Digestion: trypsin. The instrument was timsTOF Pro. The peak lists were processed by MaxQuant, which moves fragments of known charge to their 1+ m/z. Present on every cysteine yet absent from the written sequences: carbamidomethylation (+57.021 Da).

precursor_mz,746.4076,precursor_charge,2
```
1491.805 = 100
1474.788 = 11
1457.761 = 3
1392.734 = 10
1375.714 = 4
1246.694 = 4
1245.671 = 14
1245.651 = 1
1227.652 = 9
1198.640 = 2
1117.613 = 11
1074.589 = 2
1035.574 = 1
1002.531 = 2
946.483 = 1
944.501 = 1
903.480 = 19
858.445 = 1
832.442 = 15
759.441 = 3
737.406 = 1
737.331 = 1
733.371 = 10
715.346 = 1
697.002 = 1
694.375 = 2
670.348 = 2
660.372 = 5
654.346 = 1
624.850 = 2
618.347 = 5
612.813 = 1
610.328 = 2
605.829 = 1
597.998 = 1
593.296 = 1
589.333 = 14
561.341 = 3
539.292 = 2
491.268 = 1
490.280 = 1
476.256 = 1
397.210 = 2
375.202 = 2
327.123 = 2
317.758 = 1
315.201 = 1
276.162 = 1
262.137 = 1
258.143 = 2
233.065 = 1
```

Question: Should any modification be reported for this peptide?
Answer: Yes. Reportable: hydroxyisobutyrylation on K4.

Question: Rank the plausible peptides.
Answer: {"VFQK(hib)AVDQTIEK": "90%"}

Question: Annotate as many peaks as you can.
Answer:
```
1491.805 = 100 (p)
1474.788 = 11 (n/a)
1457.761 = 3 (n/a)
1392.734 = 10 (y11)
1375.714 = 4 (y11-17)
1246.694 = 4 (n/a)
1245.671 = 14 (y10)
1245.651 = 1 (n/a)
1227.652 = 9 (y10-18)
1198.640 = 2 (b10-18)
1117.613 = 11 (y9)
1074.589 = 2 (n/a)
1035.574 = 1 (n/a)
1002.531 = 2 (b8)
946.483 = 1 (n/a)
944.501 = 1 (n/a)
903.480 = 19 (y8)
858.445 = 1 (n/a)
832.442 = 15 (y7)
759.441 = 3 (b6)
737.406 = 1 (p-18^2+)
737.331 = 1 (n/a)
733.371 = 10 (y6)
715.346 = 1 (n/a)
697.002 = 1 (n/a)
694.375 = 2 (n/a)
670.348 = 2 (n/a)
660.372 = 5 (b5)
654.346 = 1 (n/a)
624.850 = 2 (n/a)
618.347 = 5 (y5)
612.813 = 1 (n/a)
610.328 = 2 (n/a)
605.829 = 1 (n/a)
597.998 = 1 (n/a)
593.296 = 1 (n/a)
589.333 = 14 (b4)
561.341 = 3 (a4)
539.292 = 2 (n/a)
491.268 = 1 (n/a)
490.280 = 1 (n/a)
476.256 = 1 (n/a)
397.210 = 2 (n/a)
375.202 = 2 (b3)
327.123 = 2 (n/a)
317.758 = 1 (n/a)
315.201 = 1 (n/a)
276.162 = 1 (n/a)
262.137 = 1 (n/a)
258.143 = 2 (y2-18)
233.065 = 1 (n/a)
```

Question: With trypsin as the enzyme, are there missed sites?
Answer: None present.

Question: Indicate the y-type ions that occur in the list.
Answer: y5, y6, y7, y8, y9, y10 and y11.

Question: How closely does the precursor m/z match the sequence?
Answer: With a calculated m/z of 746.4063, the error comes to +1.7 ppm.

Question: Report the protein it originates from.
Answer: Lysosome membrane protein 2 (Scarb2, O35114), residues 28 to 39.